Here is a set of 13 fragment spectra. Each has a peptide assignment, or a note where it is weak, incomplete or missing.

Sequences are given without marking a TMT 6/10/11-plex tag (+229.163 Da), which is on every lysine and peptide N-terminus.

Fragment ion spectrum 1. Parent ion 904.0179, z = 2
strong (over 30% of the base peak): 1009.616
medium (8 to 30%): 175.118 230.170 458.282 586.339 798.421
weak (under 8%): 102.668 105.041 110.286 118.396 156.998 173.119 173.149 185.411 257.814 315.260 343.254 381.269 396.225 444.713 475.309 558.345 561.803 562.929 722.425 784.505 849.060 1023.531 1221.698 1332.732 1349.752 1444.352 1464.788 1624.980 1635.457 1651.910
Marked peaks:
175.118	y(1) +R
784.505	y(8)
1009.616	y(11) +PGA
1221.698	y(13) +PD
1349.752	y(14) +Q
1464.788	y(15) +D
343.254	b(1) +L
458.282	b(2) +D
586.339	b(3) +Q
798.421	b(5) +PD
1023.531	b(8) +PGA
1332.732	y(14)-17
315.260	a(1)
558.345	a(3)
396.225	internal PGAVA
230.170	whole tag
Peptide: LDQPDPGAVAAAAILR
How sure: probable
From protein: Triokinase/FMN cyclase (TKFC, A0A8C0PJ31)

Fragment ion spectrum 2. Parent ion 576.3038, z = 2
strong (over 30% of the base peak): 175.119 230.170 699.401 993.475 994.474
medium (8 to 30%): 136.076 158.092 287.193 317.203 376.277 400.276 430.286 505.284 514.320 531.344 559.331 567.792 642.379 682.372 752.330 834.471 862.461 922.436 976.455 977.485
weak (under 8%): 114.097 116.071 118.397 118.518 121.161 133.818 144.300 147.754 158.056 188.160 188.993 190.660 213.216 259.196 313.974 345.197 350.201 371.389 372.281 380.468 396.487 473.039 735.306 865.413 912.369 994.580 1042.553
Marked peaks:
175.119	y(1) +R
752.330	y(6)
865.413	y(7) +I
287.193	b(1) +G
400.276	b(2) +I
514.320	b(3) +N
642.379	b(4) +Q
699.401	b(5) +G
862.461	b(6) +Y
977.485	b(7) +D
158.092	y(1)-17
735.306	y(6)-17
682.372	b(5)-17
259.196	a(1)
372.281	a(2)
834.471	a(6)
567.792	precursor-17^2+
136.076	Y immonium
230.170	whole tag
Peptide: GINQGYDR
How sure: secure

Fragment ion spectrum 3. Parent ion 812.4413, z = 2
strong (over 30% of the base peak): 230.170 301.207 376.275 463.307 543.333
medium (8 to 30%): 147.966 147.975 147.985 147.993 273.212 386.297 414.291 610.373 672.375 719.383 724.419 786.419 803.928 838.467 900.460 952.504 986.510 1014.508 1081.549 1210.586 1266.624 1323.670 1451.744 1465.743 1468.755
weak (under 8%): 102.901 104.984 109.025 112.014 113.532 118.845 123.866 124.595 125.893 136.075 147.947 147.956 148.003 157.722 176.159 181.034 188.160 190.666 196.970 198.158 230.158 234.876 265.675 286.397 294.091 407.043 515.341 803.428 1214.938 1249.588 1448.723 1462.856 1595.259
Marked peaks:
376.275	y(1) +K
463.307	y(2) +S
610.373	y(3) +F
724.419	y(4) +N
838.467	y(5) +N
952.504	y(6) +N
1081.549	y(7) +E
1210.586	y(8) +E
1323.670	y(9) +L
301.207	b(1) +A
414.291	b(2) +L
543.333	b(3) +E
672.375	b(4) +E
786.419	b(5) +N
900.460	b(6) +N
1014.508	b(7) +N
273.212	a(1)
386.297	a(2)
515.341	a(3)
986.510	a(7)
803.428	precursor-18^2+
803.928	precursor-17^2+
230.170	whole tag
Peptide: ALEENNNFSK
How sure: uncertain
Alternative assignments: AIEENNNFSK (uncertain)
Leucine and isoleucine cannot be told apart here.

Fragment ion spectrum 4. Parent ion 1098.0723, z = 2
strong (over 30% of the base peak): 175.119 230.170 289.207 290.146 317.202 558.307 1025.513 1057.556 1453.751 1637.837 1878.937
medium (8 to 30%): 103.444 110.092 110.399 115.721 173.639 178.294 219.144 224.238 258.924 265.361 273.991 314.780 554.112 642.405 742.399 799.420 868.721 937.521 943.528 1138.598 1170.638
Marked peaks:
175.119	y(1) +R
290.146	y(2) +D
1057.556	y(9)
1170.638	y(10) +L
1453.751	y(13) +GPE
1637.837	y(15) +PS
1878.937	y(18) +PGS
317.202	b(1) +S
558.307	b(4) +PGS
742.399	b(6) +PS
799.420	b(7) +G
1025.513	b(9) +PE
1138.598	b(10) +L
289.207	a(1)
230.170	whole tag
Peptide: SPGSPSGPELPIETVLDDR
How sure: probable
From protein: Partitioning defective 3 homolog (PARD3, A0A8C0Q0U3)

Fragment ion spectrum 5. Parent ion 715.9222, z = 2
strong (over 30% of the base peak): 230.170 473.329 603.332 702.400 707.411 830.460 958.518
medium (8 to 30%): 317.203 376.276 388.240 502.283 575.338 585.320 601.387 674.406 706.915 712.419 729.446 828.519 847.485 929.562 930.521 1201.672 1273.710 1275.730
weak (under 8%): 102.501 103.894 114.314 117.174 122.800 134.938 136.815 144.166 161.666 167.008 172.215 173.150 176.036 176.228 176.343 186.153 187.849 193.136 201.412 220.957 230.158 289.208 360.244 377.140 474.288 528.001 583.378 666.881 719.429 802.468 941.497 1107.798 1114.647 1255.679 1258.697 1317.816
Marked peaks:
376.276	y(1) +K
473.329	y(2) +P
601.387	y(3) +Q
729.446	y(4) +Q
828.519	y(5) +V
929.562	y(6) +T
1114.647	y(8) +AN
317.203	b(1) +S
388.240	b(2) +A
502.283	b(3) +N
603.332	b(4) +T
702.400	b(5) +V
830.460	b(6) +Q
958.518	b(7) +Q
583.378	y(3)-18
712.419	y(4)-17
585.320	b(4)-18
941.497	b(7)-17
289.208	a(1)
360.244	a(2)
474.288	a(3)
575.338	a(4)
674.406	a(5)
802.468	a(6)
930.521	a(7)
706.915	precursor-18^2+
707.411	precursor-17^2+
230.170	whole tag
Peptide: SANTVQQPK
How sure: secure
From protein: ATP-dependent DNA helicase (RECQL, A0A8C0TTS5)

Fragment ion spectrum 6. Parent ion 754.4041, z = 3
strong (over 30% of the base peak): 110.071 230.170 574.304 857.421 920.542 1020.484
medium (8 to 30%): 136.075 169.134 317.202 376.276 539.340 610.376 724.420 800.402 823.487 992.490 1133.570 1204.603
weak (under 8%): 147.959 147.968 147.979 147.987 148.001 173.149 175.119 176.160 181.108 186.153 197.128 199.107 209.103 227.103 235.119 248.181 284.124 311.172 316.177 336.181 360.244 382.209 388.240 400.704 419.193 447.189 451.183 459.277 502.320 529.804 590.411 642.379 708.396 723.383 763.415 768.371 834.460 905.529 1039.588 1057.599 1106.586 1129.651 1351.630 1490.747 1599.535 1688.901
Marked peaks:
376.276	y(1) +K
539.340	y(2) +Y
610.376	y(3) +A
724.420	y(4) +N
823.487	y(5) +V
920.542	y(6) +P
1057.599	y(7) +H
317.202	b(1) +S
388.240	b(2) +A
459.277	b(3) +A
574.304	b(4) +D
800.402	b(6) +PE
857.421	b(7) +G
1020.484	b(8) +Y
1133.570	b(9) +L
1204.603	b(10) +A
360.244	a(2)
992.490	a(8)
169.134	internal PV-28
181.108	internal AH-28
197.128	internal PV
199.107	internal PE-28
209.103	internal AH
227.103	internal PE
235.119	internal HP
284.124	internal ADP
311.172	internal PVN
382.209	internal PVNA
447.189	internal PEGY
110.071	H immonium
136.075	Y immonium
230.170	whole tag
Peptide: SAADPEGYLAHPVNAYK
How sure: secure
From protein: procollagen-proline 4-dioxygenase (P4HA2, A0A8C0QLQ2)

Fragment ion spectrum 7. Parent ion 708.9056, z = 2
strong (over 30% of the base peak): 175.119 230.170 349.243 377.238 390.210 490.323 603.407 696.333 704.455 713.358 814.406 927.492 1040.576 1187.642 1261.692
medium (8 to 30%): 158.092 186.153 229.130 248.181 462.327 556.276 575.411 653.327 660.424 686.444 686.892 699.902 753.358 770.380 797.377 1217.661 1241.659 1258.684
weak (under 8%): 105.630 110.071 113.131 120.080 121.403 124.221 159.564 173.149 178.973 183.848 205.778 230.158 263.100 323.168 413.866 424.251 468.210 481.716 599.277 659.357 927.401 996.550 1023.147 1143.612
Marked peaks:
175.119	y(1) +R
390.210	y(4) +GSA
713.358	y(7) +PPE
814.406	y(8) +T
927.492	y(9) +I
1040.576	y(10) +L
377.238	b(1) +F
490.323	b(2) +L
603.407	b(3) +I
704.455	b(4) +T
158.092	y(1)-17
229.130	y(2)-17
599.277	y(6)-17
696.333	y(7)-17
797.377	y(8)-17
686.444	b(4)-18
349.243	a(1)
462.327	a(2)
575.411	a(3)
699.902	precursor-18^2+
468.210	internal PPEGS
120.080	F immonium
230.170	whole tag
Peptide: FLITPPEGSAR
How sure: secure
From protein: Microtubule associated protein 7 (MAP7, A0A8I3RUJ4)

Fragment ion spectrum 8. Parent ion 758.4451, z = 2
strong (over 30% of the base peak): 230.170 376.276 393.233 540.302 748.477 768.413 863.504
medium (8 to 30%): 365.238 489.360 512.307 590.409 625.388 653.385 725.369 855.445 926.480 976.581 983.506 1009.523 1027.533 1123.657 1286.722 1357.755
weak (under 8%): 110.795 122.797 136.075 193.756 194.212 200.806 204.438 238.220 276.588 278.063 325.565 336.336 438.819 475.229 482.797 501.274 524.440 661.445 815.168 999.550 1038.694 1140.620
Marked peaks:
376.276	y(1) +K
489.360	y(2) +L
590.409	y(3) +T
661.445	y(4) +A
748.477	y(5) +S
863.504	y(6) +D
976.581	y(7) +I
1123.657	y(8) +F
393.233	b(1) +Y
540.302	b(2) +F
653.385	b(3) +I
768.413	b(4) +D
855.445	b(5) +S
926.480	b(6) +A
1027.533	b(7) +T
1140.620	b(8) +L
1009.523	b(7)-18
365.238	a(1)
512.307	a(2)
625.388	a(3)
136.075	Y immonium
230.170	whole tag
Peptide: YFIDSATLK
How sure: secure

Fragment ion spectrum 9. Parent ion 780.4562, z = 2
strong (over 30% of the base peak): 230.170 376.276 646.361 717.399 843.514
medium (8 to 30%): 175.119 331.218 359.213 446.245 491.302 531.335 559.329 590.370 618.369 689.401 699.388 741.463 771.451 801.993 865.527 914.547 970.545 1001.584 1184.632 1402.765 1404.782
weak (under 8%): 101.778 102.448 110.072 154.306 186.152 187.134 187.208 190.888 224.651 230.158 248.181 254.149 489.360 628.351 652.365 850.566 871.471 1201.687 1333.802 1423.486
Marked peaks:
376.276	y(1) +K
491.302	y(2) +D
590.370	y(3) +V
843.514	y(6) +PGV
914.547	y(7) +A
1001.584	y(8) +S
359.213	b(1) +E
446.245	b(2) +S
559.329	b(3) +L
646.361	b(4) +S
717.399	b(5) +A
871.471	b(7) +PG
970.545	b(8) +V
1184.632	b(10) +VD
628.351	b(4)-18
699.388	b(5)-18
331.218	a(1)
531.335	a(3)
618.369	a(4)
689.401	a(5)
771.451	precursor-18^2+
254.149	internal PGV
230.170	whole tag
Peptide: ESLSAPGVVDK
How sure: secure

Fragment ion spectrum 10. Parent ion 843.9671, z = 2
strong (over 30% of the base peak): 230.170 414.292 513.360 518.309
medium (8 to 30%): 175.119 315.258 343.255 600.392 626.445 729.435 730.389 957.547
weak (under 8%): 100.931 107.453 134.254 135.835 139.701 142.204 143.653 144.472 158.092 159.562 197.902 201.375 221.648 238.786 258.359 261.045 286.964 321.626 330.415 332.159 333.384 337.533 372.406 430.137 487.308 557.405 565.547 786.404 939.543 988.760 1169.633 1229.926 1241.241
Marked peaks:
175.119	y(1) +R
518.309	y(4) +PFV
730.389	y(6) +PD
343.255	b(1) +I
487.308	b(3) +SG
600.392	b(4) +I
729.435	b(5) +E
957.547	b(7) +LD
1169.633	b(9) +PD
158.092	y(1)-17
939.543	b(7)-18
315.258	a(1)
230.170	whole tag
Peptide: ISGIELDPDPFVR
How sure: secure
From protein: Sodium-dependent multivitamin transporter (SLC5A6, A0A8C0S0C8)

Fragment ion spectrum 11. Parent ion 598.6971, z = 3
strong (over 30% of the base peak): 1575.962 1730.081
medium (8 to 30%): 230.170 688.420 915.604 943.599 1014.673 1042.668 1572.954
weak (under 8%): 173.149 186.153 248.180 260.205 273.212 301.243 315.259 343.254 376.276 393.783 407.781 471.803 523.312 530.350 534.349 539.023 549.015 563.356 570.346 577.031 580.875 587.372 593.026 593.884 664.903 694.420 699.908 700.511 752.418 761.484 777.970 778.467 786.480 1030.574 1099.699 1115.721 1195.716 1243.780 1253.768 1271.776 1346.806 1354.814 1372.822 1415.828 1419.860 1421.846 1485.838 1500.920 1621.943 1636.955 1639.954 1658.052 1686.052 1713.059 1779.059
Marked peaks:
376.276	y(1) +K
523.312	y(2) +M[+15.9949]
752.418	y(4) +TQ
343.254	b(1) +L
700.511	b(2) +K
407.781	b(3)^2+ +N
943.599	b(4) +E
1042.668	b(5) +V
1271.776	b(7) +TQ
587.372	y(3)-64
688.420	y(4)-64
1030.574	y(7)-64
563.356	b(6)-18^2+
1253.768	b(7)-18
1354.814	b(8)-64
315.259	a(1)
915.604	a(4)
1014.673	a(5)
1243.780	a(7)
593.026	precursor-17^3+
230.170	whole tag
Peptide: LKNEVTQM[+15.9949]K
How sure: secure
From protein: C-1-tetrahydrofolate synthase, cytoplasmic (MTHFD1, A0A8C0QKM5)

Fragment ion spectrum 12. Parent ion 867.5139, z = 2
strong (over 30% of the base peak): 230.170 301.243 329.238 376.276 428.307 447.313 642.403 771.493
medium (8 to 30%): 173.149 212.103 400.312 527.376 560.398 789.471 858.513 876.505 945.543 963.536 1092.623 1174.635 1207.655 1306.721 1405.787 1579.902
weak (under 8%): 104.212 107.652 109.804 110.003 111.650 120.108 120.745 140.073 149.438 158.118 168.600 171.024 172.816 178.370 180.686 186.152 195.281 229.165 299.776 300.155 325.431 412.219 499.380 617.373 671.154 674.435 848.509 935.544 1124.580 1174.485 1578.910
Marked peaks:
376.276	y(1) +K
447.313	y(2) +A
560.398	y(3) +I
674.435	y(4) +N
771.493	y(5) +P
1092.623	y(8) +FSS
1207.655	y(9) +D
1306.721	y(10) +V
1405.787	y(11) +V
329.238	b(1) +V
428.307	b(2) +V
527.376	b(3) +V
642.403	b(4) +D
789.471	b(5) +F
876.505	b(6) +S
963.536	b(7) +S
1174.635	b(9) +PN
301.243	a(1)
400.312	a(2)
499.380	a(3)
848.509	a(6)
935.544	a(7)
212.103	internal PN
412.219	internal SPNI
230.170	whole tag
Peptide: VVVDFSSPNIAK
How sure: secure
From protein: Arginine--tRNA ligase, cytoplasmic (RARS1, A0A8C0Q2E6)

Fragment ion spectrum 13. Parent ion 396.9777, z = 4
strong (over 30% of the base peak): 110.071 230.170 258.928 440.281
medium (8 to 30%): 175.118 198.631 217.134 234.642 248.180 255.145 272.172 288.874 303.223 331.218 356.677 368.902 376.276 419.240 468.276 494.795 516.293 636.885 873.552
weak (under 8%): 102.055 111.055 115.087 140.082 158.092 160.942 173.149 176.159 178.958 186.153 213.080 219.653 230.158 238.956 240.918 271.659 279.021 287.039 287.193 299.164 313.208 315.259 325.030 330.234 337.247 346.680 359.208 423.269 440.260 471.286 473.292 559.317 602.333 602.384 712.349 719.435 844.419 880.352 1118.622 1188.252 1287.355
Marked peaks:
175.118	y(1) +R
272.172	y(2) +P
419.240	y(3) +F
516.293	y(4) +P
873.552	y(5) +K
494.795	y(6)^2+ +D
559.317	y(7)^2+ +E
331.218	b(1) +T
468.276	b(2) +H
234.642	b(2)^2+
299.164	b(3)^2+ +E
712.349	b(4) +D
356.677	b(4)^2+
158.092	y(1)-17
255.145	y(2)-17
303.223	a(1)
440.281	a(2)
473.292	internal DK
602.333	internal EDK
602.384	internal KPF
102.055	E immonium
110.071	H immonium
230.170	whole tag
Peptide: THEDKPFPR
How sure: secure
From protein: plus-end-directed kinesin ATPase (KIF1B, A0A8C0RFC0)

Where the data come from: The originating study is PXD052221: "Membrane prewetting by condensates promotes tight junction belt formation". The sample was taken from Canis lupus familiaris. Proteins were proteolysed with trypsin. The data come from Orbitrap Fusion Lumos.